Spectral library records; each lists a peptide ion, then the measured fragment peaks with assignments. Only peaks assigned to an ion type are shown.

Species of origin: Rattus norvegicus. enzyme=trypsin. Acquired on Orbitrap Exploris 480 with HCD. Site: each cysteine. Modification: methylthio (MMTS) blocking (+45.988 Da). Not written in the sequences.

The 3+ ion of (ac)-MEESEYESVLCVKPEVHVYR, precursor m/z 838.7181
110.071/31% imm(H)
136.076/66% imm(Y)
146.063/53% a1
174.058/71% b1
175.119/64% y1
303.101/45% b2
432.141/32% b3
787.919/53% y13²⁺
852.438/50% y14²⁺
899.474/95% y7
933.969/91% y15²⁺
998.490/47% y16²⁺
1027.574/50% y8
1042.003/100% y17²⁺
1106.528/52% y18²⁺
1275.636/37% y10
Confidence in the match: 99%